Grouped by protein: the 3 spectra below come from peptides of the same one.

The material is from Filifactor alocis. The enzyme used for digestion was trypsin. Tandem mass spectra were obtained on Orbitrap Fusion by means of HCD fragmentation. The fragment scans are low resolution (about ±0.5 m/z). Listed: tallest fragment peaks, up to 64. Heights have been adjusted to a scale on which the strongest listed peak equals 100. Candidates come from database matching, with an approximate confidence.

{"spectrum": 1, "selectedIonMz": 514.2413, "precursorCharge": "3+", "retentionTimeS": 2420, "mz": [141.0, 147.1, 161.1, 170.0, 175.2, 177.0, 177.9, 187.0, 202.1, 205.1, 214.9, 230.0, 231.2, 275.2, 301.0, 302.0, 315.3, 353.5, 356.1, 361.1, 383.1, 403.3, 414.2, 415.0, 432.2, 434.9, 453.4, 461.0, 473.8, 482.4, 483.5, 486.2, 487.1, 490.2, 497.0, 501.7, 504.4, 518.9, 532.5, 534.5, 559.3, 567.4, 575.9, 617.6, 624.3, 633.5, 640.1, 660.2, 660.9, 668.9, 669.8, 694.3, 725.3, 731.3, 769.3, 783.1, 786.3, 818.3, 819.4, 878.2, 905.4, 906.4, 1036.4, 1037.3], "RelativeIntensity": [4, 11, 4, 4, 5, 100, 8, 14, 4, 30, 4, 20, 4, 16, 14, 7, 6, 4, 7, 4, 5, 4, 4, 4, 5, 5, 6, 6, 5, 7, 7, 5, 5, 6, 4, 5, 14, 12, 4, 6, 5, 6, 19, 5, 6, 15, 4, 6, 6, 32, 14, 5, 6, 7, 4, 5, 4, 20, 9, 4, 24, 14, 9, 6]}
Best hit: GFADNMSSNINDKK
Confidence: very strong, 99%
Other contenders: none found
What each peak is: 147.1 is y1+, 177.0 is a2+, 187.0 is b2-H2O+, 205.1 is b2+, 275.2 is y2+, 453.4 is y8++, 486.2 is y4-H2O+, 504.4 is y4+, 518.9 is y9++, 575.9 is y10++, 633.5 is y11++, 668.9 is y12++, 731.3 is y6+, 818.3 is y7+, 819.4 is y7+ iso1, 905.4 is y8+, 906.4 is y8+ iso1, 1036.4 is y9+

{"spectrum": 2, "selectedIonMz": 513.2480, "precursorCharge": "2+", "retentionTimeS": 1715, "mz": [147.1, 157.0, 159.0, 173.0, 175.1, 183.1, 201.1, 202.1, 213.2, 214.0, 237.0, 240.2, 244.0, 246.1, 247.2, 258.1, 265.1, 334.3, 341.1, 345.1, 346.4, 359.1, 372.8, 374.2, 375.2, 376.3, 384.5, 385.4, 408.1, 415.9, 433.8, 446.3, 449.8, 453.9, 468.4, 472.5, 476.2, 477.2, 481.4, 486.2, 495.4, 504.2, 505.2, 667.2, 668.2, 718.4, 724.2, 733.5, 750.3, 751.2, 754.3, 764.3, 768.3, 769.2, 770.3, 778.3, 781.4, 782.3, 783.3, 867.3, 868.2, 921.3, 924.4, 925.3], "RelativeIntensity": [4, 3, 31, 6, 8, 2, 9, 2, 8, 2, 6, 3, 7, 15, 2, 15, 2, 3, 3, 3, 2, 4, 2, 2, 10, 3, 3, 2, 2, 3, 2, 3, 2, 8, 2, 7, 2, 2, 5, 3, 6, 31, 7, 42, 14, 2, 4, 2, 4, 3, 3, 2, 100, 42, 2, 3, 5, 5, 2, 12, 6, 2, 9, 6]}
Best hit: TGVTYEEAR
Confidence: very strong, 99%
Other contenders: none found
What each peak is: 157.0 is y1-H2O+, 159.0 is b2+, 175.1 is y1+, 240.2 is b3-H2O+, 246.1 is y2+, 258.1 is b3+, 341.1 is b4-H2O+, 359.1 is b4+, 375.2 is y3+, 376.3 is y3+ iso1, 453.9 is y8-H2O++, 486.2 is y4-H2O+, 667.2 is y5+, 668.2 is y5+ iso1, 750.3 is y6-H2O+, 768.3 is y6+, 769.2 is y6+ iso1, 867.3 is y7+, 868.2 is y7+ iso1, 924.4 is y8+, 925.3 is y8+ iso1

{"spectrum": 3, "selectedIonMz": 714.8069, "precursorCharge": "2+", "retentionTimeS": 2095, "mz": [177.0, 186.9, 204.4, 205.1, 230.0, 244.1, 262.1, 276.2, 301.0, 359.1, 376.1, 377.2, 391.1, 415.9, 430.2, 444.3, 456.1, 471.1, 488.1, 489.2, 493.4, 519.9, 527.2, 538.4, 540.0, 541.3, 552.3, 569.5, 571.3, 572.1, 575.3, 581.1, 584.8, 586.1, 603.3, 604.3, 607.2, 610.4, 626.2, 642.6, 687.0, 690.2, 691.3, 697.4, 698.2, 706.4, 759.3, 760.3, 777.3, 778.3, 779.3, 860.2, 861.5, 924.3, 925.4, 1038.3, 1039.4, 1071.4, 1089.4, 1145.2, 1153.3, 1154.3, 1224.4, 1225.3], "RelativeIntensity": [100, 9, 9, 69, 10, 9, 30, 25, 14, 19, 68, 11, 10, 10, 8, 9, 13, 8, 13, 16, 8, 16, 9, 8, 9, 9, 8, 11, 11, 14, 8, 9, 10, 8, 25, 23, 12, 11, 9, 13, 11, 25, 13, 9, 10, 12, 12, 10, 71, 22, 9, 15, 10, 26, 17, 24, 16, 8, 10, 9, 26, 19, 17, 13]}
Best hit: GFADNM[+15.9949]SSNINDK
Confidence: very strong, 99%
Other contenders: none found
What each peak is: 177.0 is a2+, 186.9 is b2-H2O+, 205.1 is b2+, 262.1 is y2+, 276.2 is b3+, 359.1 is y3-NH3+, 376.1 is y3+, 377.2 is y3+ iso1, 391.1 is b4+, 471.1 is y4-H2O+, 488.1 is b5-NH3+, 489.2 is y4+, 519.9 is y9++, 603.3 is y5+, 690.2 is y6+, 691.3 is y6+ iso1, 759.3 is y7-H2O+, 777.3 is y7+, 778.3 is y7+ iso1, 924.3 is y8+, 925.4 is y8+ iso1, 1038.3 is y9+, 1039.4 is y9+ iso1, 1153.3 is y10+, 1154.3 is y10+ iso1, 1224.4 is y11+, 1225.3 is y11+ iso1

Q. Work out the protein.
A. UBA/TS-N domain protein (HMPREF0389_00689, D6GPR6).

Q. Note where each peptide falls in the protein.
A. TGVTYEEAR (14-22), GFADNMSSNINDK (45-57), GFADNMSSNINDKK (45-58).

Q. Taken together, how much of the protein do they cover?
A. 13% (23 of 176 residues).